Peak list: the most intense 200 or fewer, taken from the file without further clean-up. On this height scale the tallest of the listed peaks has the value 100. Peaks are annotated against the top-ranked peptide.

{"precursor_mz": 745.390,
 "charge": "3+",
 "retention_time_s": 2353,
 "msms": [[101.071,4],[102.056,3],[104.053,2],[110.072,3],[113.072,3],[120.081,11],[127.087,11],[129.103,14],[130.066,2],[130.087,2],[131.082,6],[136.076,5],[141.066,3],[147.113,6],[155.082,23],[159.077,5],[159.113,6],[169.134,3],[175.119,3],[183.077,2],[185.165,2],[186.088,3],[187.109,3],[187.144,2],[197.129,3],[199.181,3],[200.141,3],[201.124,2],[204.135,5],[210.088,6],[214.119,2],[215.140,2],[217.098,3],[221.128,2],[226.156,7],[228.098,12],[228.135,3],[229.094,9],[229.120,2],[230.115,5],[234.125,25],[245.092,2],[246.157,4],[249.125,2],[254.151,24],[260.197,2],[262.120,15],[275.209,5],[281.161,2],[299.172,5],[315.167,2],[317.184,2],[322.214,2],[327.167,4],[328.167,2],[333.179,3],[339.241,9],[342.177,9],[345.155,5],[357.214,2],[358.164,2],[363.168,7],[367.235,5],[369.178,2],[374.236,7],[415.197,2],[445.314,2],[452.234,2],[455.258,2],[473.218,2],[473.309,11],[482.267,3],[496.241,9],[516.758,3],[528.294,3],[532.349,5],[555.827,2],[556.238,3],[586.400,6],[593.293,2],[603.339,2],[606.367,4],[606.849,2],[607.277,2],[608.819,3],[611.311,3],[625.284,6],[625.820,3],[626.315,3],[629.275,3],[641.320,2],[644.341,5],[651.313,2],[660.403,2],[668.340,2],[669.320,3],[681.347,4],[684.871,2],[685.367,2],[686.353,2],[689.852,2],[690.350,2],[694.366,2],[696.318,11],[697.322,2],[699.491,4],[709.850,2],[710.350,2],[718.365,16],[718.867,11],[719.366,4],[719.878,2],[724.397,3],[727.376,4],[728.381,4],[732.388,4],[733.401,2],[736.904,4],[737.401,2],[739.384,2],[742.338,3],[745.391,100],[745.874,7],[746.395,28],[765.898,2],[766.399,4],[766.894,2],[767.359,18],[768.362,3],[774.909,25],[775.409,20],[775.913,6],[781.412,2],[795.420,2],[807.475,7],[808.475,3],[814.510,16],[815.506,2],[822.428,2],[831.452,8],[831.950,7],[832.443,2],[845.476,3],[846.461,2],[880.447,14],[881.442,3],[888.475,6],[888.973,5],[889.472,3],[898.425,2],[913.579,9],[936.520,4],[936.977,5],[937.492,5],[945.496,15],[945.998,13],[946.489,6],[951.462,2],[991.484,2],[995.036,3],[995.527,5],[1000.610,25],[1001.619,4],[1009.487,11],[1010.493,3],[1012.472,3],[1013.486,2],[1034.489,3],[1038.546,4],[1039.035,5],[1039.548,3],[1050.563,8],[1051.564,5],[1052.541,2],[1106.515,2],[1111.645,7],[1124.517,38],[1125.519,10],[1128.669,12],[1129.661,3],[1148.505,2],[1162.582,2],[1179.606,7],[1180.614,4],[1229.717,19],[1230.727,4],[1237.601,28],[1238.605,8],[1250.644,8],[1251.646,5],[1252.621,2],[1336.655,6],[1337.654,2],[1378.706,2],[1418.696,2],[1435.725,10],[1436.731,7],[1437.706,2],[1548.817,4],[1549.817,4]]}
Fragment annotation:
| m/z | ion |
|---|---|
| 745.391 | precursor(3+) |
| 774.909 | y14(2+) |
| 775.409 | y14(2+) 13C |
| 718.365 | y13(2+) |
| 945.496 | y17(2+) |
| 129.103 | y1-H2O |
| 945.998 | y17(2+) 13C |
| 228.098 | b3-H2O |
| 120.081 | imm(F) |
| 718.867 | y13(2+) 13C |
| 1435.725 | y13 |
| 342.177 | NNI internal |
| 1050.563 | y9 |
| 1250.644 | y11 |
| 831.452 | y15(2+) |
| 1179.606 | y10 |
| 1436.731 | y13 13C |
| 831.950 | y15(2+) 13C |
| 807.475 | y7 |
| 147.113 | y1 |
| 888.475 | y16(2+) |
| 775.913 | y14(2+) 13C2 |
| 131.082 | a2 |
| 275.209 | y2 |
| 1251.646 | y11 13C |
| 888.973 | y16(2+) 13C |
| 936.977 | y17-NH3(2+) |
| 532.349 | y5 |
| 159.077 | b2 |
| 1051.564 | y9 13C |
| 299.172 | LGQ internal |
| 1549.817 | y14 13C |
| 1038.546 | y19(2+) |
| 1180.614 | y10 13C |
| 1548.817 | y14 |
| 766.399 | y14-NH3(2+) |
| 101.071 | imm(Q) |
| 936.520 | y8 |
| 327.167 | b4-H2O |
| 681.347 | y12-NH3(2+) |
| 719.366 | y13(2+) 13C2 |
| 995.036 | y18(2+) |
| 102.056 | imm(E) |
| 141.066 | b2-H2O |
| 556.238 | b6-NH3 |
| 889.472 | y16(2+) 13C2 |
| 669.320 | b7-NH3 |
| 625.820 | y11(2+) |
| 808.475 | y7 13C |
| 660.403 | y6 |
| 415.197 | SVNN internal |
| 130.087 | y1-NH3 |
| 445.314 | y4 |
| 710.350 | y13-NH3(2+) 13C |
| 739.384 | precursor-H2O(3+) |
| 689.852 | y12(2+) |
| 766.894 | y14-NH3(2+) 13C |
| 1418.696 | y13-NH3 |
| 709.850 | y13-NH3(2+) |
| 668.340 | b7-H2O |
| 686.353 | b7 |
| 690.350 | y12(2+) 13C |
| 328.167 | b4-H2O 13C |
| 765.898 | y14-H2O(2+) |
| 1378.706 | y12 |
| 1162.582 | y10-NH3 |
Top candidate: GTSVNNILGQAENEFQSAVKK
Probability correct: 0.99
Mods: none; Explained intensity: 40%; Protein match: Basal-body rod modification protein FlgD (flgD, Q72C40); Taxon: Nitratidesulfovibrio vulgaris; Measured neutral mass: 2233.148 Da
Probable co-eluting peptide: NFTQSVDLIVNLK, charge 2, m/z 745.92; its peaks: y2 260.197, b2 262.120, b3 363.168, y4 473.309, y5 586.400, y7 814.510, y8 913.579, y9 1000.610, y10 1128.669, y11 1229.717

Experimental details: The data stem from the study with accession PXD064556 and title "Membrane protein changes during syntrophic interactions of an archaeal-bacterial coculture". The study covers Nitratidesulfovibrio vulgaris str. Hildenborough and Methanococcus maripaludis S2. The sample: material: whole cells; medium: CCMA medium, anaerobic, 37 °C; time: stationary phase. The sample was digested using trypsin. MS2 spectra: HCD, acquired on Orbitrap Exploris 480.